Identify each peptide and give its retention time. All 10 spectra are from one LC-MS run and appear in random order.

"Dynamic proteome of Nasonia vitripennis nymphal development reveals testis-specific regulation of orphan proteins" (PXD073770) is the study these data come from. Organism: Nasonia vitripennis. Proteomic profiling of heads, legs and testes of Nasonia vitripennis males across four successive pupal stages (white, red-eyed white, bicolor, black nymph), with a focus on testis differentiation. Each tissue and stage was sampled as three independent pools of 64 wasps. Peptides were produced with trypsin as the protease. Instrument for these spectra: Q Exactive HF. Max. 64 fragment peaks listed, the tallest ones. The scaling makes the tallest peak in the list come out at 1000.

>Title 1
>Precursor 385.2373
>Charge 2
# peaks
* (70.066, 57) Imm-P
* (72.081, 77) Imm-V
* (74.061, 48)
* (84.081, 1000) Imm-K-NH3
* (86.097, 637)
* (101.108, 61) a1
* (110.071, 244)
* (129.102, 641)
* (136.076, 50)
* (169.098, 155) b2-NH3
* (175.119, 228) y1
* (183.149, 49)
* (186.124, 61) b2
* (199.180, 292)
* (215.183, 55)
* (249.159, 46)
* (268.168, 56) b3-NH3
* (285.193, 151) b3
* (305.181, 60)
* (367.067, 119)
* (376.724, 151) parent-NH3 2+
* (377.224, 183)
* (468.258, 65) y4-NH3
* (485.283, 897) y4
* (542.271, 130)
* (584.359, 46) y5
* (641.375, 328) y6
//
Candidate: KGVPVNR
P(correct): 99%
RT: 8.1 min

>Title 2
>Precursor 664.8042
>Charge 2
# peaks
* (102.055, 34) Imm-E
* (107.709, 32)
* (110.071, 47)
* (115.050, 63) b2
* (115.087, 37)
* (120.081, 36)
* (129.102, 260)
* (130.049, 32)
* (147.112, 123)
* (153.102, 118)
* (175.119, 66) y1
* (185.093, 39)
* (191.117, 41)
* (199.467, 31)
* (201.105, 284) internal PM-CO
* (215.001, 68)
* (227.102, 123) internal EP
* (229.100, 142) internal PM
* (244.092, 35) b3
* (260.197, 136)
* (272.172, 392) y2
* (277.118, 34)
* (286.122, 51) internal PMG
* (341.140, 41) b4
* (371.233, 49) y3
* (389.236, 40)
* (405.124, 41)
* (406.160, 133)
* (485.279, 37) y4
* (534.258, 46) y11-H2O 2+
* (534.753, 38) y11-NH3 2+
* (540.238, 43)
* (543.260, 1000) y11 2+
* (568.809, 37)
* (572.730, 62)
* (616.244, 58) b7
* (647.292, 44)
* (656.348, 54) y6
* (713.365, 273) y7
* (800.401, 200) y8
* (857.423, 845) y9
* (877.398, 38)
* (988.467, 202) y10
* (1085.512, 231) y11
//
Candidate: GGEPMGSGGNNVPR
P(correct): 99%
RT: 22.1 min

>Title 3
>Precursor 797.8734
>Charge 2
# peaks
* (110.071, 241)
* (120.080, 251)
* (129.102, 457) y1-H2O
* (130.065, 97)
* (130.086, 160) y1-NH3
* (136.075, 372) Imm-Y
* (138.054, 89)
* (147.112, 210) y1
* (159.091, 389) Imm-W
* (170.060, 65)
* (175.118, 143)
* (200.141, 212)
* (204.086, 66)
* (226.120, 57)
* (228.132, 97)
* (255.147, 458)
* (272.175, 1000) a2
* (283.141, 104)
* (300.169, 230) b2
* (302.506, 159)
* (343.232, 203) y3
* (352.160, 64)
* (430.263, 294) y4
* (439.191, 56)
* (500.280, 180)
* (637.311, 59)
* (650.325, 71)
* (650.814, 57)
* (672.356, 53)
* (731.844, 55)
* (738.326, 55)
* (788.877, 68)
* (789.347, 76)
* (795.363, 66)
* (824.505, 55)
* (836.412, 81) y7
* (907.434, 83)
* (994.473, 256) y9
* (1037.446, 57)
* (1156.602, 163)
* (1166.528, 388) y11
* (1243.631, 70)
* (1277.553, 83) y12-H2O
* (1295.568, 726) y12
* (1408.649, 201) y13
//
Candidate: WLEGDSANYESPVK
P(correct): 99%
RT: 53.7 min

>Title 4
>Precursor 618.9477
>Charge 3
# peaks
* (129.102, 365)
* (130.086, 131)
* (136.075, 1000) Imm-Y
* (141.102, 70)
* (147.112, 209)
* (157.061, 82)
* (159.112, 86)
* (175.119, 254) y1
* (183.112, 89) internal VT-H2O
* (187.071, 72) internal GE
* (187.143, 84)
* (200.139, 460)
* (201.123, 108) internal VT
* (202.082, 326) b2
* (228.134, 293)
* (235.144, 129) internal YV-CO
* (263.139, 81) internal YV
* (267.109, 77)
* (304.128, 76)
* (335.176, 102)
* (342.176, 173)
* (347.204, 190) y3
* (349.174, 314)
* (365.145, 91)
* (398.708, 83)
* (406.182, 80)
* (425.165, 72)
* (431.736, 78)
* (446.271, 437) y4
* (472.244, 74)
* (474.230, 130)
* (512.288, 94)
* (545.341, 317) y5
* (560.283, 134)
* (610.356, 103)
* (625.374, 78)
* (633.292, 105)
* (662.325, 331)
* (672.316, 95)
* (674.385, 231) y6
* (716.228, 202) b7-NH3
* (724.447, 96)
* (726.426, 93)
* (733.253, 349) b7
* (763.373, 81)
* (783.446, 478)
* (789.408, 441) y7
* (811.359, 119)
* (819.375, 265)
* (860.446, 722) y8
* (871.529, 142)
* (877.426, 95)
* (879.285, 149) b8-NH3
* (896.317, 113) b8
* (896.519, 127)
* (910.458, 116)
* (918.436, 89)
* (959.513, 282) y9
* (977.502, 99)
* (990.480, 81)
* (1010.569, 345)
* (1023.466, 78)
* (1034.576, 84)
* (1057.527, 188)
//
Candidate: NSC[Carbamidomethyl]GENAYVADEVVTAR
P(correct): 99%
Likely also present: NINLGTIVTHR/2 at m/z 619.36, with 228.134 b2, 342.176 b3, 625.374 y5, 726.426 y6, 783.446 y7, 1010.569 y9
RT: 48.4 min

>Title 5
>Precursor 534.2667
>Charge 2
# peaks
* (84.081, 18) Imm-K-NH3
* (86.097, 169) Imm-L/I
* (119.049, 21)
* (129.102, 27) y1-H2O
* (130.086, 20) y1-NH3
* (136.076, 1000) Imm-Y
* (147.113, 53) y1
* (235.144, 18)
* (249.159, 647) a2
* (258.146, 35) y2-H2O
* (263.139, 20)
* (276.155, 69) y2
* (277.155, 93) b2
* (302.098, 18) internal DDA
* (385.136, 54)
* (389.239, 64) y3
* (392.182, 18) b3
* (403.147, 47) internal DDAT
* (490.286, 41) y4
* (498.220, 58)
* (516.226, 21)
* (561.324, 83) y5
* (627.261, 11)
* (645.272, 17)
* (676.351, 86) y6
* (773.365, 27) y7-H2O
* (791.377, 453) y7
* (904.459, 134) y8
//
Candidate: YLDDATLEK
P(correct): 99%
RT: 38.0 min

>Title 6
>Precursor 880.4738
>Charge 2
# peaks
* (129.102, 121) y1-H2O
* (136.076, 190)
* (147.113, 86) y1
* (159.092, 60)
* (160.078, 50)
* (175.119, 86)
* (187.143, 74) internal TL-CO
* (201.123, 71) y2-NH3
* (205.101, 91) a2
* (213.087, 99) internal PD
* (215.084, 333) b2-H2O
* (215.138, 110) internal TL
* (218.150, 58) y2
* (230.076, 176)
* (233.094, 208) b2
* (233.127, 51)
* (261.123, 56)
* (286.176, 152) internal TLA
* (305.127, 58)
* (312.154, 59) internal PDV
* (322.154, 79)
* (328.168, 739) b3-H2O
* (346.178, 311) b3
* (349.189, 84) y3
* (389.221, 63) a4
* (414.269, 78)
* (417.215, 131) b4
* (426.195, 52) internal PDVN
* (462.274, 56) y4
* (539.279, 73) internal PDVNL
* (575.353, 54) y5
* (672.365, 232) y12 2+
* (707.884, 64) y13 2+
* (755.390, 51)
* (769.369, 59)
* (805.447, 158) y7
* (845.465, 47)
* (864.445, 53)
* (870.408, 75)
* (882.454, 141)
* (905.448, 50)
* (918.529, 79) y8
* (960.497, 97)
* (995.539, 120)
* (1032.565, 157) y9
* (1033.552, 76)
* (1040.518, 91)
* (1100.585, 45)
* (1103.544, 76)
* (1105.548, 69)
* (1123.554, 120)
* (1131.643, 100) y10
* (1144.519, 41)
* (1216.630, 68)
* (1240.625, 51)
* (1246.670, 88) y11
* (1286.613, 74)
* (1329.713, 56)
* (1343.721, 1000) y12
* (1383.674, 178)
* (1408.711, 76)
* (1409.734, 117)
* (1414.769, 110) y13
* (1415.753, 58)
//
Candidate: MTLAPDVNLTELIMAK
P(correct): 99%
RT: 85.9 min

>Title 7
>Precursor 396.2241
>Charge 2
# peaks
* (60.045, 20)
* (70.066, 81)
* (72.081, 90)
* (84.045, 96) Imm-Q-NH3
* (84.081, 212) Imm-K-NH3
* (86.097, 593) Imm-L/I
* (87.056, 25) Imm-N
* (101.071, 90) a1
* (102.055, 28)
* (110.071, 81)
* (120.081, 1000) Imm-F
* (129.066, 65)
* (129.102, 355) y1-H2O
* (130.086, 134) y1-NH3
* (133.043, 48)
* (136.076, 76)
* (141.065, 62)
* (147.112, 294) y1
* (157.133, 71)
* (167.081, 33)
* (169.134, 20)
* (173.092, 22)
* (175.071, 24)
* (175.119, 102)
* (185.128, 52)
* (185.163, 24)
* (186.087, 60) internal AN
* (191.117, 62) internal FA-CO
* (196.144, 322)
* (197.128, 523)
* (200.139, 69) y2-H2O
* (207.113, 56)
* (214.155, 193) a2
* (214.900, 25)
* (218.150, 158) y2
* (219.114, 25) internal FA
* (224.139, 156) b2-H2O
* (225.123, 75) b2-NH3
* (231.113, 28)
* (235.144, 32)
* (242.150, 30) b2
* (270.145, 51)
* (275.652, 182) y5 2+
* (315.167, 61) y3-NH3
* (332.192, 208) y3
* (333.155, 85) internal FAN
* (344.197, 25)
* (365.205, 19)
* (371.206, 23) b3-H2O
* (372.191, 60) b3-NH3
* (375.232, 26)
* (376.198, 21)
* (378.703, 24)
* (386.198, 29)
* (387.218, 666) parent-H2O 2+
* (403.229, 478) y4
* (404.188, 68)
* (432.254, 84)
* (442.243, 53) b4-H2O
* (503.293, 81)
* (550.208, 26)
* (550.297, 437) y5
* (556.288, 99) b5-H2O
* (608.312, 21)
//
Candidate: QLFANAK
P(correct): 99%
RT: 25.9 min

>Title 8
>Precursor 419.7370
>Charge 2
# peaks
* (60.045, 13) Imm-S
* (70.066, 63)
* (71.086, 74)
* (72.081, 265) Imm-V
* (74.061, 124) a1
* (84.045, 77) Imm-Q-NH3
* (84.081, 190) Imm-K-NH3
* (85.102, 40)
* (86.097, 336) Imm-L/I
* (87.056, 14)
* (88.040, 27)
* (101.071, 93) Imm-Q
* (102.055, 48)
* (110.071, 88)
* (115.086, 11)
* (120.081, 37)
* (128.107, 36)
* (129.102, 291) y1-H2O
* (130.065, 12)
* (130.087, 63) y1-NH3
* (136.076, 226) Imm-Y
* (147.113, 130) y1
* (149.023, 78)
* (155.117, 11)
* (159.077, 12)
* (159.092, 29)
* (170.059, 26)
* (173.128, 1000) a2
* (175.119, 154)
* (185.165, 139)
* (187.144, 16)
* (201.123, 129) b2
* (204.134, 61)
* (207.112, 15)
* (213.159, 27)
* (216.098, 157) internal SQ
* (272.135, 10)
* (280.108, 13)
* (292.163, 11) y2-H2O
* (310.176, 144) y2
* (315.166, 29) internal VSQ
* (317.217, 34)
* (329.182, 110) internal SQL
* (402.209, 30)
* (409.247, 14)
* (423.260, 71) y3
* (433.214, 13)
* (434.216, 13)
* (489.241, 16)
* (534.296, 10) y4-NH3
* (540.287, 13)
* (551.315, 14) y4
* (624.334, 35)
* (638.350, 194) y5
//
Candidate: TVSQLYK
P(correct): 99%
RT: 23.5 min

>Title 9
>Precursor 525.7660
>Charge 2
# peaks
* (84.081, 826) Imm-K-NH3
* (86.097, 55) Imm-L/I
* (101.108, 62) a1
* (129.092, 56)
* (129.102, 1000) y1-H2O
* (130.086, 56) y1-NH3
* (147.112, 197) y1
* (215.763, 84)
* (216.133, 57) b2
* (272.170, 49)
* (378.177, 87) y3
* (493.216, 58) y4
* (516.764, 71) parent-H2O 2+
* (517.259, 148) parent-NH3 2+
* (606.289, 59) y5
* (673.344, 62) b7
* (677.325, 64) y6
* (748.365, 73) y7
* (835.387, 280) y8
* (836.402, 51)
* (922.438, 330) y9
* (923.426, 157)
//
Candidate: KSSAALDC[Carbamidomethyl]AK
P(correct): 99%
RT: 8.9 min

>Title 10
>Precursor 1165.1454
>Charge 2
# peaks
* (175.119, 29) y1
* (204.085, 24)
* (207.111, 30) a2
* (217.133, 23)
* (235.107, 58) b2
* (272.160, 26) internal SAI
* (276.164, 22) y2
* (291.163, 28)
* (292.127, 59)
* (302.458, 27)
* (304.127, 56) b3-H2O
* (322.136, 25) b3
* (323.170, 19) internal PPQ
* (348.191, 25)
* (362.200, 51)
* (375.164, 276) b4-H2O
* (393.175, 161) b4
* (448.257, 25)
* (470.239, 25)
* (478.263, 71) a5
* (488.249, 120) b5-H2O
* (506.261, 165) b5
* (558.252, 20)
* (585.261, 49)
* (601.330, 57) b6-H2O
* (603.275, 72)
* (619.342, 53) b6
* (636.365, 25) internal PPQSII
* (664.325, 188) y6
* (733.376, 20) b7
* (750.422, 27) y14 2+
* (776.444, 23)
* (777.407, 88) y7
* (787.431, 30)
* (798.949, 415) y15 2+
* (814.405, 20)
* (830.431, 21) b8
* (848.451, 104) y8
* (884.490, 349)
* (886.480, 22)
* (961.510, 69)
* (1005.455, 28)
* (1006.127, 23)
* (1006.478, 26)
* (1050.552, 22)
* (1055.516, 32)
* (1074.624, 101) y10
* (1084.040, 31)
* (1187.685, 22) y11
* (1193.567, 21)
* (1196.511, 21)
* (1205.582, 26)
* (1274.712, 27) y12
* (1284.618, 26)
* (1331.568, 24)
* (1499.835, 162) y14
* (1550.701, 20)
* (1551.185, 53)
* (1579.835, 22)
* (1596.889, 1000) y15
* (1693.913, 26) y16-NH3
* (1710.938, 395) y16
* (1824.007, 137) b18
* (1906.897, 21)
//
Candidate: SFSAIINPPQSIILAIGTTETR
P(correct): 99%
RT: 86.9 min